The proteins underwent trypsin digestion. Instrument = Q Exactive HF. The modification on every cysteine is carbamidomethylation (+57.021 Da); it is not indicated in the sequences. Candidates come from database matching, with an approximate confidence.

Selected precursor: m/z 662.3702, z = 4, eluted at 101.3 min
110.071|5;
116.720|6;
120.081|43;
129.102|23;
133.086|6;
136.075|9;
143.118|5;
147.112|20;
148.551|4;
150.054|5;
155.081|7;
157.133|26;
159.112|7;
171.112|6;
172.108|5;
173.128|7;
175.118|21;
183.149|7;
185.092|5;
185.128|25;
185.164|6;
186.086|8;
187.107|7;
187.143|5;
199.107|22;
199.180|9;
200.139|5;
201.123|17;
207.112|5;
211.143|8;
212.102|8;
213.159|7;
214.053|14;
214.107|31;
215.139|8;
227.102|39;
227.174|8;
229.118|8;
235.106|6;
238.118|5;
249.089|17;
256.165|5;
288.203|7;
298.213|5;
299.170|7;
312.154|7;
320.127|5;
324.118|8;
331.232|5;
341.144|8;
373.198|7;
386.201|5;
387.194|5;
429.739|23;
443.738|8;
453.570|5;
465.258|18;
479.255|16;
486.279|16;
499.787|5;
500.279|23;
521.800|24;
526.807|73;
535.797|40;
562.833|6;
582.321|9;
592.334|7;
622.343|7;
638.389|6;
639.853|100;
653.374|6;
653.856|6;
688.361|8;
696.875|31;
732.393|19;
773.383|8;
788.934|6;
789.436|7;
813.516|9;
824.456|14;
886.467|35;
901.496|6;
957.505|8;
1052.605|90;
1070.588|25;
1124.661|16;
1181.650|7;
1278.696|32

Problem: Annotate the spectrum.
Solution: y1 +K = 147.112, y3 +LA = 331.232, y9 = 1052.605, y9(2+) = 526.807, y10 +E = 1181.650, y11 +P = 1278.696, y11(2+) = 639.853, y12(2+) +N = 696.875, y13(2+) +A = 732.393, y14(2+) +L = 788.934, y15(2+) +A = 824.456, b2 +TM(+15.99) = 249.089, b3 +A = 320.127, b7 = 773.383, b7(2+) = 387.194, b8 +I = 886.467, b8(2+) = 443.738, b9(2+) +L = 500.279, b10 +A = 1070.588, b10(2+) = 535.797, b11(2+) +L = 592.334, y1-H2O = 129.102, y2-H2O = 200.139, y2-NH3 = 201.123, y10-H2O(2+) = 582.321, y12-NH3(2+) = 688.361, b2-CH4SO = 185.092, internal LA-CO = 157.133, internal PI-CO = 183.149, internal LA = 185.128, internal AN = 186.086, internal PE-CO = 199.107, internal II-CO = 199.180, internal PI = 211.143, internal NP = 212.102, internal PE = 227.102, internal II = 227.174, internal ALA = 256.165, internal ILA = 298.213, internal LAN = 299.170, internal NPE = 341.144, y14(2+) M+1 = 789.436

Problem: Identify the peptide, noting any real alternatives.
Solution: TM(+15.99)ADKPIILALANPEPEIRPELAK (firm)

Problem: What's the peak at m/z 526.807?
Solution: m/z 526.807 = y9(2+); the last 9 residues (PEIRPELAK), charge 2+.

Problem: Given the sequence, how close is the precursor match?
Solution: The computed m/z is 662.3688; the error is therefore +2.1 ppm.